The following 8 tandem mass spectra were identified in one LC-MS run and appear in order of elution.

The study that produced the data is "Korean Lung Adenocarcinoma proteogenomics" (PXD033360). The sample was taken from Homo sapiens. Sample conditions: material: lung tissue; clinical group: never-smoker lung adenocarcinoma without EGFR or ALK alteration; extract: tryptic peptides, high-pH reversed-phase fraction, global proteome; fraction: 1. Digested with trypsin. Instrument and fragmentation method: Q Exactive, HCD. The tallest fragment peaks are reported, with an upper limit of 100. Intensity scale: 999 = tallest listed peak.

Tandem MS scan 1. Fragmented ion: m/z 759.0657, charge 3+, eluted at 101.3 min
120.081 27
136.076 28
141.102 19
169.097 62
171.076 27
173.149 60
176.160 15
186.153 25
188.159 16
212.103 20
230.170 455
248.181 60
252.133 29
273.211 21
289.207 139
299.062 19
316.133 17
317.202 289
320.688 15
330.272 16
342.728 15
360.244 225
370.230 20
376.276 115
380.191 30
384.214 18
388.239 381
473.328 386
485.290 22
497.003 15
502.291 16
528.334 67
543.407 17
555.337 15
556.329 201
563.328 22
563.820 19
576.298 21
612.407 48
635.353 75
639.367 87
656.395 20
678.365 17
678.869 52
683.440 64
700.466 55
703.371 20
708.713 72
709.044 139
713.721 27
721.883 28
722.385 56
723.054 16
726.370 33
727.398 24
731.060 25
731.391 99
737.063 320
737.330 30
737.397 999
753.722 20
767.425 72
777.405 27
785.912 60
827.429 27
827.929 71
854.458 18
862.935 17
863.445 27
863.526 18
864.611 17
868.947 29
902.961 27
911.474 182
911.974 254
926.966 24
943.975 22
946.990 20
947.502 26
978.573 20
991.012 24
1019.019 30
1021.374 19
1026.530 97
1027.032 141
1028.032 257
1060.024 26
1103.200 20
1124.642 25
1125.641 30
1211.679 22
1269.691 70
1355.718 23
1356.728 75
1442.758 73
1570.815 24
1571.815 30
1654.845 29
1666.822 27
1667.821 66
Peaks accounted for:
- y1 +K(tmt), 376.276
- y2 +P, 473.328
- y4 +AR, 700.466
- y5 +Y, 863.526
- y7 +FN, 1124.642
- y8 +S, 1211.679
- y10 +SG, 1355.718
- y10++, 678.365
- y11 +S, 1442.758
- y11++, 721.883
- y12 +Q, 1570.815
- y12++, 785.912
- b1 +(tmt)-S, 317.202
- b2 +A, 388.239
- b3 +P, 485.290
- b4 +A, 556.329
- y3-NH3, 612.407
- y4-NH3, 683.440
- y12-NH3++, 777.405
- b2-H2O, 370.230
- b5-CH4SO, 639.367
- b6-CH4SO, 767.425
- b7-CH4SO, 854.458
- a1, 289.207
- a2, 360.244
- a4, 528.334
- p-CH4SO+++, 737.063
- int. PAM(ox), 316.133
- imm F, 120.081
- imm Y, 136.076
- intact tag, 230.170
- y10++ isotope, 678.869
- y11++ isotope, 722.385
- p-CH4SO+++ isotope, 737.397
- y7 isotope, 1125.641
- y10 isotope, 1356.728
- y12 isotope, 1571.815
Top candidate: (tmt)-SAPAM(ox)QSSGSFNYARPK(tmt) isolated at M+2
Confidence: confident, 99%

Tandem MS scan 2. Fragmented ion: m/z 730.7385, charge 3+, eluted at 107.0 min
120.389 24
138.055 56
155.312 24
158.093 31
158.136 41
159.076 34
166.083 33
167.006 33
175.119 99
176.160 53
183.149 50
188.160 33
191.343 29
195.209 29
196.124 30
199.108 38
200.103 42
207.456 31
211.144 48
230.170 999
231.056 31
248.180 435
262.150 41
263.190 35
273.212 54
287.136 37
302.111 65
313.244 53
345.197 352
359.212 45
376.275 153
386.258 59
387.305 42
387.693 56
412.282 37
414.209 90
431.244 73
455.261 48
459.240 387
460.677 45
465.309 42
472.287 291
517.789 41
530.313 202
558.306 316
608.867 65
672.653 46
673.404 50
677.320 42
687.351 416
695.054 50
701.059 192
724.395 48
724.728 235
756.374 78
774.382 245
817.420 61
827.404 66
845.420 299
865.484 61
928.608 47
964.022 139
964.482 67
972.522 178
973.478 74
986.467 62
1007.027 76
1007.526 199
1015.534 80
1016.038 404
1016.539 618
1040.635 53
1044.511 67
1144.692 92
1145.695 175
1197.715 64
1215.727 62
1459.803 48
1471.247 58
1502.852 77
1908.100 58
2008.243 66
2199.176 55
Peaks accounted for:
- y2 +RS, 262.150
- y4 +PL, 472.287
- y6 +VK(tmt), 928.608
- y8 +SE, 1144.692
- y9 +A, 1215.727
- y14++, 865.484
- b1 +(tmt)-D, 345.197
- b2 +N, 459.240
- b3 +V, 558.306
- b4 +E, 687.351
- b5 +S, 774.382
- b6 +A, 845.420
- b7 +Q, 973.478
- b8 +A, 1044.511
- b14++, 964.022
- y4-NH3, 455.261
- y7-NH3, 1040.635
- y9-H2O, 1197.715
- b5-H2O, 756.374
- b6-H2O, 827.404
- a2, 431.244
- a3, 530.313
- a6, 817.420
- p-NH3+++, 724.395
- int. SAQ, 287.136
- int. SEVK(tmt), 673.404
- intact tag, 230.170
- p-NH3+++ isotope, 724.728
- y8 isotope, 1145.695
Top candidate: (tmt)-DNVESAQASEVK(tmt)PLRS isolated at M+2
Confidence: confident, 99%

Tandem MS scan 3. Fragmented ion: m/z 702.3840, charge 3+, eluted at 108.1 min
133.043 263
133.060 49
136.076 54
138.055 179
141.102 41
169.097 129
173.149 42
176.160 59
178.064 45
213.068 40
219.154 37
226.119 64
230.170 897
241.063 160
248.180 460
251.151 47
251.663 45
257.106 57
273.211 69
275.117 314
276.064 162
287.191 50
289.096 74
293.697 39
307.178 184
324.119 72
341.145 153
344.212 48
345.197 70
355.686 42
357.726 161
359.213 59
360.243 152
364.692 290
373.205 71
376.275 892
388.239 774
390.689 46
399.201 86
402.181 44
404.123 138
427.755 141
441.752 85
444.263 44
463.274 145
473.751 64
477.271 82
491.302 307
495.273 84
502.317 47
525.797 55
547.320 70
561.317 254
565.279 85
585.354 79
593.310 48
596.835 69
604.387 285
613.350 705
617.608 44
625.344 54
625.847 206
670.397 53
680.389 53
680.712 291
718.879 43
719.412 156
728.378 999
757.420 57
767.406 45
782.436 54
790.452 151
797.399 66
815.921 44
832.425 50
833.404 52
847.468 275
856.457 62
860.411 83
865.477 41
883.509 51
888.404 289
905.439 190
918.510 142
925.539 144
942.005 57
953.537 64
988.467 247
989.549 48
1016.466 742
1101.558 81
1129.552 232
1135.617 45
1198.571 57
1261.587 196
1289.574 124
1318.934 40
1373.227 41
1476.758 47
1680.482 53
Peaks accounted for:
- y1 +K(tmt), 376.275
- y2 +D, 491.302
- y3 +L, 604.387
- y4 +D, 719.412
- y5 +A, 790.452
- y6 +G, 847.468
- y7 +A, 918.510
- y8 +A, 989.549
- y8++, 495.273
- b1 +(tmt)-D, 345.197
- b2++ +R, 251.151
- b6++, 473.751
- b9++ +APA, 593.310
- y3-H2O++, 293.697
- b5-NH3, 782.436
- b7-CH4SO, 953.537
- intact tag, 230.170
Top candidate: (tmt)-DRLQGM(ox)APAAGADLDK(tmt) isolated at M+2
Confidence: confident, 98%

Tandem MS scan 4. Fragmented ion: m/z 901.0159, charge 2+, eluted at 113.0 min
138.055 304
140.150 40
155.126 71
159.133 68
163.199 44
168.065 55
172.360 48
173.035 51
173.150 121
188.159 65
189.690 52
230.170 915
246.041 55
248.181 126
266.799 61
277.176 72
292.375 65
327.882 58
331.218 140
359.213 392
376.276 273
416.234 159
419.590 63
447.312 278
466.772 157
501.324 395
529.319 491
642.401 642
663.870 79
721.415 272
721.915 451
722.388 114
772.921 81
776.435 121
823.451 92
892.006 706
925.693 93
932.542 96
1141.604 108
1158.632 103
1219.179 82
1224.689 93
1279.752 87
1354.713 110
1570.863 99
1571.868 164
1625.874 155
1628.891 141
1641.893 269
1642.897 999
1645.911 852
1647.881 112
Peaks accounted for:
- y1 +K(tmt), 376.276
- y2 +A, 447.312
- y5 +AEE, 776.435
- y6 +R, 932.542
- y6++, 466.772
- y8 +PE, 1158.632
- y11++ +GIL, 721.415
- b1 +(tmt)-E, 359.213
- b2 +G, 416.234
- b3 +I, 529.319
- b4 +L, 642.401
- b9, 1224.689
- y8-NH3, 1141.604
- a1, 331.218
- a3, 501.324
- p-NH3++, 892.006
- intact tag, 230.170
- y11++ isotope, 721.915
Top candidate: (tmt)-EGILPERAEEAK(tmt) isolated at M+1
Confidence: confident, 99%

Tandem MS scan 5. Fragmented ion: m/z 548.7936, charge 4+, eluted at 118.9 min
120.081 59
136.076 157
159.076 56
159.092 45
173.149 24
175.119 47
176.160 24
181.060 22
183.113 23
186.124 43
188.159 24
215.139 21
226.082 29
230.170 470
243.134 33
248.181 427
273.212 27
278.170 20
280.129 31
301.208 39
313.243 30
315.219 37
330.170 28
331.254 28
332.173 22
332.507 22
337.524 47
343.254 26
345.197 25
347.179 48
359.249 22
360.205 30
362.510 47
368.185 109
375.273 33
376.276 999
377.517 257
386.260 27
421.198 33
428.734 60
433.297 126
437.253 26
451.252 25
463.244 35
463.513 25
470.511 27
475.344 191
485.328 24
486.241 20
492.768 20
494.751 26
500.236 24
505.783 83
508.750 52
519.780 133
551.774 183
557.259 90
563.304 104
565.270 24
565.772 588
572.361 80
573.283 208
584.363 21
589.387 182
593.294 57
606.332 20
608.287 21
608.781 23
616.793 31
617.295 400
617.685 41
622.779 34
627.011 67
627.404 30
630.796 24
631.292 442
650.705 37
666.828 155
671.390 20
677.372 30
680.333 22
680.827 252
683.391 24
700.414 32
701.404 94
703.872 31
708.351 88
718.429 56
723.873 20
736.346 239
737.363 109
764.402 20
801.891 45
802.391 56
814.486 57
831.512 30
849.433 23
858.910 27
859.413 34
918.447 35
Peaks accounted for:
- y1 +K(tmt), 376.276
- y2 +V, 475.344
- y3 +N, 589.387
- y4 +E, 718.429
- y5 +L, 831.512
- b1 +(tmt)-A, 301.208
- b3 +FD, 563.304
- b4++ +R, 360.205
- b5++ +H, 428.734
- b6++ +C(cam), 508.750
- b7++ +N, 565.772
- b7+++, 377.517
- b8++ +M, 631.292
- b8+++, 421.198
- b9++ +V, 680.827
- b10++ +L, 737.363
- b11++ +E, 801.891
- b12++ +N, 858.910
- y1-NH3, 359.249
- y3-NH3, 572.361
- y4-H2O, 700.414
- y5-NH3, 814.486
- b6-NH3++, 500.236
- b7-NH3++, 557.259
- b8-NH3++, 622.779
- a1, 273.212
- int. LE-CO, 215.139
- int. LE, 243.134
- imm F, 120.081
- intact tag, 230.170
- b11++ isotope, 802.391
- b12++ isotope, 859.413
Top candidate: (tmt)-AFDRHC(cam)NMVLENVK(tmt) isolated at M+1
Confidence: confident, 99%

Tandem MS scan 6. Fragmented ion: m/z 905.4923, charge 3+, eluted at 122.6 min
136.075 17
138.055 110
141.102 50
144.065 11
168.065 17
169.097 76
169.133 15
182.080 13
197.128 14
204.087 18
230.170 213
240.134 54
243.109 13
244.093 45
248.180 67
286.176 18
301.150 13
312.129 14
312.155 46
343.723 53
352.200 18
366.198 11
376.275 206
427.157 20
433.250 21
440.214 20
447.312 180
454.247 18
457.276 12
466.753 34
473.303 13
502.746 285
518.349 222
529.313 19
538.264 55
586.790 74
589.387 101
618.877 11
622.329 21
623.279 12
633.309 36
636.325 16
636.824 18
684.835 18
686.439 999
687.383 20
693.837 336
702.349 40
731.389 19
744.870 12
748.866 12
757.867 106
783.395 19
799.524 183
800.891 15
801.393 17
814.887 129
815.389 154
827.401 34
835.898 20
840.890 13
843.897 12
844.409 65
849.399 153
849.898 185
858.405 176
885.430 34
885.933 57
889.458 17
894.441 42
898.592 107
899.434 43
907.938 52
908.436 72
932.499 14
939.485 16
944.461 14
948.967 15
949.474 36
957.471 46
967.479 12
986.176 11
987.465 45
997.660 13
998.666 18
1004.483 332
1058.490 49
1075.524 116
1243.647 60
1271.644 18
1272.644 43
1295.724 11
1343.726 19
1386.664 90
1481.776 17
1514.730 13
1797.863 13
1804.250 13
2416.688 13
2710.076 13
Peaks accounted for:
- y1 +K(tmt), 376.275
- y2 +A, 447.312
- y3 +A, 518.349
- y4 +A, 589.387
- y5 +P, 686.439
- y5++, 343.723
- y6 +I, 799.524
- y7 +V, 898.592
- y8 +V, 997.660
- b2 +(tmt)-SR, 473.303
- b4 +EE, 731.389
- b4++, 366.198
- b6 +SA, 889.458
- b7 +D, 1004.483
- b7++, 502.746
- b8 +A, 1075.524
- b8++, 538.264
- b9++ +P, 586.790
- b10 +V, 1271.644
- b10++, 636.325
- b11 +D, 1386.664
- b11++, 693.837
- b12 +Q, 1514.730
- b12++, 757.867
- b13++ +N, 814.887
- b14++ +S, 858.405
- b15++ +V, 907.938
- b16++ +V, 957.471
- b5-NH3, 801.393
- b7-NH3, 987.465
- b8-NH3, 1058.490
- b11-H2O++, 684.835
- b12-H2O++, 748.866
- b14-H2O++, 849.399
- b14-NH3++, 849.898
- b15-NH3++, 899.434
- b16-NH3++, 948.967
- a10, 1243.647
- int. AP-CO, 141.102
- int. AP, 169.097
- int. PV-CO, 169.133
- int. PV, 197.128
- int. PAA, 240.134
- int. QN, 243.109
- int. DQ, 244.093
- int. SVV, 286.176
- int. NSV, 301.150
- int. PVD, 312.155
- int. PVDQ, 440.214
- intact tag, 230.170
- b10++ isotope, 636.824
- b13++ isotope, 815.389
- b15++ isotope, 908.436
- b16-NH3++ isotope, 949.474
- y8 isotope, 998.666
- b10 isotope, 1272.644
Top candidate: (tmt)-SREESADAPVDQNSVVIPAAAK(tmt) isolated at M+2
Confidence: confident, 99%

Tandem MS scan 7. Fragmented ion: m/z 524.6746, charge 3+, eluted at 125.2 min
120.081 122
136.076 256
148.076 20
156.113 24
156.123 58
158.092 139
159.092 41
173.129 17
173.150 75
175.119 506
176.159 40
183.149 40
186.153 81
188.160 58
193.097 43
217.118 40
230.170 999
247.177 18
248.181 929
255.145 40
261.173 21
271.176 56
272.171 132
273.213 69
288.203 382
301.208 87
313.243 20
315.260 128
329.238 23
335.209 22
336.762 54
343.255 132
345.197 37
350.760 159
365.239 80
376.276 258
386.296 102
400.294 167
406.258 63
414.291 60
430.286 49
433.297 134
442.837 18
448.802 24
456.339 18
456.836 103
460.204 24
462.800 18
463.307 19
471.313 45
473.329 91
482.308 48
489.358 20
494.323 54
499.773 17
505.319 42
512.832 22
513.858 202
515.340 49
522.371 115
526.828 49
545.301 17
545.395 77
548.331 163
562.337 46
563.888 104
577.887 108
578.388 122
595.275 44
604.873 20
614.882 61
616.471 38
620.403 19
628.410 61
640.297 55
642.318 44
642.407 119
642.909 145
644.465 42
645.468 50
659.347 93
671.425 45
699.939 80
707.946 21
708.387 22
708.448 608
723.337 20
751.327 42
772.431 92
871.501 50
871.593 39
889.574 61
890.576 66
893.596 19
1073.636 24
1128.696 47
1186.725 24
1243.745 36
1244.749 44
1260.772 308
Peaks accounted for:
- y1 +R, 175.119
- y2 +L, 288.203
- y4 +QE, 545.301
- y5 +N, 659.347
- y6 +L, 772.431
- y7 +V, 871.501
- y8++ +K(tmt), 614.882
- b1 +(tmt)-I, 343.255
- b2++ +K(tmt), 350.760
- b3++ +V, 400.294
- b4++ +L, 456.836
- b5++ +N, 513.858
- b6++ +Q, 577.887
- b7++ +E, 642.407
- y1-NH3, 158.092
- y2-NH3, 271.176
- y5-NH3, 642.318
- a1, 315.260
- intact tag, 230.170
- b6++ isotope, 578.388
- b7++ isotope, 642.909
Top candidate: (tmt)-IK(tmt)VLNQELR isolated at M+1
Confidence: confident, 99%

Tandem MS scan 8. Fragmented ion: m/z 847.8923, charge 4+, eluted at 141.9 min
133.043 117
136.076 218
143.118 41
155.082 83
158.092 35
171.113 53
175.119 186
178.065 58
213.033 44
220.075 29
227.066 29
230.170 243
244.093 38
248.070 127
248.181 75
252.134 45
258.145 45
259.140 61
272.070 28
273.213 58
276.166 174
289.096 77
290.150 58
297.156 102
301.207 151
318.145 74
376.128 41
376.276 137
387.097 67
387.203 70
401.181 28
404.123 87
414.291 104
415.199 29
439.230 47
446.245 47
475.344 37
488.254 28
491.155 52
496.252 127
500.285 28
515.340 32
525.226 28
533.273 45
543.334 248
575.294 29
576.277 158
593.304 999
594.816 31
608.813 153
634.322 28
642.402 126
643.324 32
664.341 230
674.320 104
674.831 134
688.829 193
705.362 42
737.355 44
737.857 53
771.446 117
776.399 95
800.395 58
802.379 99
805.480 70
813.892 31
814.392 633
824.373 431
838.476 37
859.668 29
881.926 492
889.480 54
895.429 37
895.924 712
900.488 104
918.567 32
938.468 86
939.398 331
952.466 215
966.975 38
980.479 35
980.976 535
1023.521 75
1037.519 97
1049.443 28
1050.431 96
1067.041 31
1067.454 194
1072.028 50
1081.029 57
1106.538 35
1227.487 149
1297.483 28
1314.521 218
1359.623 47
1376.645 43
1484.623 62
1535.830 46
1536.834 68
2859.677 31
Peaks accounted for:
- y1 +R, 175.119
- y2 +T, 276.166
- y3 +Y, 439.230
- y4 +G, 496.252
- y5 +P, 593.304
- y5++, 297.156
- y6 +A, 664.341
- y7 +C(cam), 824.373
- y8 +D, 939.398
- y9 +Q, 1067.454
- y10 +C(cam), 1227.487
- y11 +S, 1314.521
- y13 +GL, 1484.623
- b1 +(tmt)-A, 301.207
- b2 +L, 414.291
- b3 +E, 543.334
- b4 +V, 642.402
- b5 +E, 771.446
- b6 +E, 900.488
- b8++ +C(cam)R, 608.813
- b9 +C(cam), 1376.645
- b9++, 688.829
- b10++ +P, 737.355
- b12++ +PG, 814.392
- b13++ +Y, 895.924
- b14++ +I, 952.466
- b15++ +G, 980.976
- b16++ +L, 1037.519
- b17++ +S, 1081.029
- y1-NH3, 158.092
- y2-NH3, 259.140
- y5-H2O, 575.294
- y5-NH3, 576.277
- y9-H2O, 1049.443
- y9-NH3, 1050.431
- y9-H2O++, 525.226
- y11-NH3, 1297.483
- b9-NH3, 1359.623
- b17-H2O++, 1072.028
- a1, 273.213
- a3, 515.340
- int. IG-CO, 143.118
- int. PG, 155.082
- int. IG, 171.113
- int. SC(cam)-CO, 220.075
- int. QD, 244.093
- int. SC(cam), 248.070
- int. PPG, 252.134
- int. GLS, 258.145
- int. C(cam)Q, 289.096
- int. PGY, 318.145
- int. SC(cam)Q, 376.128
- int. C(cam)QD, 404.123
- int. PPGY, 415.199
- int. SC(cam)QD, 491.155
- imm C(cam), 133.043
- imm Y, 136.076
- intact tag, 230.170
- b10++ isotope, 737.857
Top candidate: (tmt)-ALEVEEC(cam)RC(cam)PPGYIGLSC(cam)QDC(cam)APGYTR isolated at M+1
Confidence: confident, 99%